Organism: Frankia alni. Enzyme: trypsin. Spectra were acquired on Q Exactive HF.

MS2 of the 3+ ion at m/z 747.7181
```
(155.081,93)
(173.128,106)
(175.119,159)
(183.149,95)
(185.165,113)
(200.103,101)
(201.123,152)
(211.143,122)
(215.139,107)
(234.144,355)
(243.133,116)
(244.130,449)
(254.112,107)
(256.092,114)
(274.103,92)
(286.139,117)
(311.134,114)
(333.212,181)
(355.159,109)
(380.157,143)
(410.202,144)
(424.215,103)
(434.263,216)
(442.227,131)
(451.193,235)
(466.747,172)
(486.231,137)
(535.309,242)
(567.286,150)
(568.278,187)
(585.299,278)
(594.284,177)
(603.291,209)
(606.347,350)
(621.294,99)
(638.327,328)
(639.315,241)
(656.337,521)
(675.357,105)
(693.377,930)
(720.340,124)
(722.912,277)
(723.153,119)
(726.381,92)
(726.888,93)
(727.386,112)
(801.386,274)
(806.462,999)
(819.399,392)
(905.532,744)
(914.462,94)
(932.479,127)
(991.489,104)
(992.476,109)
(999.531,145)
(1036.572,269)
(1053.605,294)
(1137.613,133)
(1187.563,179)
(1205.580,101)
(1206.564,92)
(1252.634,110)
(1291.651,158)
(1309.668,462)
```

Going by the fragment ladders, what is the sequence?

The precursor ion (m/z 747.7181, charge 3+) has a neutral mass of 2240.132 Da.

y ions read from the C-terminal end; the starting point is water plus a proton (19.018):
y2 234.144: +215.126 = a mass that would fit K + S
y3 333.212: +99.068 = V
y4 434.263: +101.051 = T
y5 535.309: +101.046 = T
y6 606.347: +71.038 = A
y7 693.377: +87.030 = S
y8 806.462: +113.085 = L/I
y9 905.532: +99.070 = V
y10 1036.572: +131.040 = M
y11 1137.613: +101.041 = T
y12 1252.634: +115.021 = D
y13 1309.668: +57.034 = G
MH+ exceeds the last y ion by 931.47, corresponding to an unread stretch

b series | from N-terminus | start H+ (1.007):
b2 200.103: +199.096 = a mass that would fit A + Q
b ion 486.231: +286.128 = an unread stretch
b ion 585.299: +99.068 = V
b ion 656.337: +71.038 = A
b ion 819.399: +163.062 = Y
b ion 932.479: +113.080 = L/I
b ion 1205.580: +273.101 = a mass that would fit C(+57.02) + L/I, or S + W

Reading, N- to C-terminus: [199.096 Da][286.128 Da]VAYLGDTMVLSATTV[215.126 Da] (unresolved stretches are given as masses). L stands for leucine or isoleucine, which have the same mass.

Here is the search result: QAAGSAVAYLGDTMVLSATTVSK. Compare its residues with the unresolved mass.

The gap of 199.096 is QA, calculated 199.096.
The gap of 286.128 is AGSA, calculated 286.128.
The gap of 215.126 is SK, calculated 215.127.
Calculated mass 2240.136 Da; observed 2240.132 Da.

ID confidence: almost certain
Annotated peaks:
173.128	int LS-CO
200.103	b(2)
201.123	int LS
234.144	y(2)
254.112	b(3)-NH3
256.092	int GDT-H2O
274.103	int GDT
286.139	int LGD
311.134	b(4)-NH3
333.212	y(3)
434.263	y(4)
486.231	b(6)
535.309	y(5)
567.286	b(7)-H2O
568.278	b(7)-NH3
585.299	b(7)
606.347	y(6)
638.327	b(8)-H2O
639.315	b(8)-NH3
656.337	b(8)
693.377	y(7)
801.386	b(9)-H2O
806.462	y(8)
819.399	b(9)
905.532	y(9)
932.479	b(10)
1036.572	y(10)
1137.613	y(11)
1187.563	b(13)-H2O
1205.580	b(13)
1252.634	y(12)
1291.651	y(13)-H2O
1309.668	y(13)